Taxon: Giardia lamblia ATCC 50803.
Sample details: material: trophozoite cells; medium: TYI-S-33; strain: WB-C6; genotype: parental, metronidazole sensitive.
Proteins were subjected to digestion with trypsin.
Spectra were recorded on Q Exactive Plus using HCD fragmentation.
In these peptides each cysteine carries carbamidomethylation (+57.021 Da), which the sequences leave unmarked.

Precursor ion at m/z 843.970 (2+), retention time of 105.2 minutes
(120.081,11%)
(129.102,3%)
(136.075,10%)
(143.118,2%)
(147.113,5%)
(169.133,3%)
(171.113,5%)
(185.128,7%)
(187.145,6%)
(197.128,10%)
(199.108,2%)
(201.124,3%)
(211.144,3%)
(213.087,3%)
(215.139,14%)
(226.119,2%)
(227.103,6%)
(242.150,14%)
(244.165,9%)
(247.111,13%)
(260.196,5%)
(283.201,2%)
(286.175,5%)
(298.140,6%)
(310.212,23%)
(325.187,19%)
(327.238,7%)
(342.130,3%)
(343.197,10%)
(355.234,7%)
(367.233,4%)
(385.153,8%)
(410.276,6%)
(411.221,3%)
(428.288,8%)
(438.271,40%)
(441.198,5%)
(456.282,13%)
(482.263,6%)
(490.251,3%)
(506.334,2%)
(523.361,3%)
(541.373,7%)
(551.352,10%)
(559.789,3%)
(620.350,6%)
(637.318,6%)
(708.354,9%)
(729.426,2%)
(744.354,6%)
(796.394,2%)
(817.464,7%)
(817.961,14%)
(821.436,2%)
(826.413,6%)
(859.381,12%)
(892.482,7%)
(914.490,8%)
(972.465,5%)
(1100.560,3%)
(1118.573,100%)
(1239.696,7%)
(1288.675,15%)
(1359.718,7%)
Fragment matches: 147.113 y1, 260.196 y2, 490.251 y4, 637.318 y5, 708.354 y6, 821.436 y7, 892.482 y8, 1118.573 y10, 559.789 y10 2+, 1288.675 y12, 1359.718 y13, 215.139 b2, 456.282 b5, 129.102 y1-H2O, 1100.560 y10-H2O, 197.128 b2-H2O, 310.212 b3-H2O, 438.271 b5-H2O, 551.352 b6-H2O, 187.145 a2, 428.288 a5, 143.118 GI-CO internal, 171.113 GI internal, 185.128 IA internal, 199.108 PE-CO internal, 211.144 IP internal, 227.103 PE internal, 242.150 IAG internal, 286.175 TIA internal, 298.140 PEA internal, 343.197 TIAG internal, 355.234 IAGI internal, 411.221 IPEA internal, 482.263 PEALA internal, 120.081 immonium F
Call: LTIAGIPEALAFDDIK
Chance of being right: 0.99
Modified residues: none | Formula: C78H127N17O24 | Calculated mass: 1685.9240 Da | Share of listed intensity explained: 67% | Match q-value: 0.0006 | Protein match: Uncharacterized protein (GL50803_009861, A8BL74) | Residues: 305-320 | Organism: Giardia intestinalis | Precursor neutral mass: 1685.925 Da | Order not shown by the fragments: L1-T2, P7-E8